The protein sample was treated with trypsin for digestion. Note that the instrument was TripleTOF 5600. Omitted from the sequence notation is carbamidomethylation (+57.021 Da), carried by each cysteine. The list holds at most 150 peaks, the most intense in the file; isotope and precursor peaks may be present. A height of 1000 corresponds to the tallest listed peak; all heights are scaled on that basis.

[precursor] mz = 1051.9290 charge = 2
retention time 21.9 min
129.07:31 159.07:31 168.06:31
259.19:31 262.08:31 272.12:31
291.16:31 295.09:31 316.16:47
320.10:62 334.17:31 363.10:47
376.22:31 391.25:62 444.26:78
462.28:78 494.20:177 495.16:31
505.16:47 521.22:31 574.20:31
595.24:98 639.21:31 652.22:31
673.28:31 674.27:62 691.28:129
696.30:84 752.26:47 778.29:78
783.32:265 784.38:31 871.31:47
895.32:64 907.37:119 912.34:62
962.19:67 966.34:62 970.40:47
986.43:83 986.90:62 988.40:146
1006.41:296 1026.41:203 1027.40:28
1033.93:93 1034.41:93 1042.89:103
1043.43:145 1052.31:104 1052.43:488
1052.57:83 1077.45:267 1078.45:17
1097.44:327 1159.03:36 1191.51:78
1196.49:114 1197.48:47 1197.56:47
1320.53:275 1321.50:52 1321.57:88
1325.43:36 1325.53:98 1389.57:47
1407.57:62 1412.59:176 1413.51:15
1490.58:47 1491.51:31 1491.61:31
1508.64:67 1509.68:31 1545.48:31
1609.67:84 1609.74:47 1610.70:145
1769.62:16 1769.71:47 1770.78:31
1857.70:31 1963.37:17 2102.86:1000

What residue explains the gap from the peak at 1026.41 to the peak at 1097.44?
Gap of 71.03 observed, consistent with residue mass 71.04 for alanine (A).

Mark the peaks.
y3 +SDL (334.17), y4 +C (494.20), y5 +T (595.24), y7 +ST (783.32), y8 +E (912.34), y9 +N (1026.41), y10 +A (1097.44), y11 +V (1196.49), y12 +E (1325.53), y13 +S (1412.59), b5 (505.16), b7 +SV (691.28), b8 +S (778.29), b10 +EV (1006.41), b11 +A (1077.45), b12 +N (1191.51), b13 +E (1320.53), b14 +S (1407.57), b15 +T (1508.64), b16 +T (1609.67), b17 +C (1769.71), y3-18 (316.16), b6-18 (574.20), b10-18 (988.40), b14-18 (1389.57), b15-18 (1490.58), b15-17 (1491.61), p-17^2 (1043.43), p (2102.86), internal CSD (363.10), y9 M+1 (1027.40), b11 M+1 (1078.45)

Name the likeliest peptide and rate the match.
GQM(ox)GDSVSEVANESTTCSDL
Certainty: 99%

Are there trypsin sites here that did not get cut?
None present.

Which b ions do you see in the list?
b5, b7, b8, b10, b11, b12, b13, b14, b15, b16 and b17.

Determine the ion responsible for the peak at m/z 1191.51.
That peak, m/z 1191.51, is b12: the first 12 residues (GQMGDSVSEVAN), charge 1+.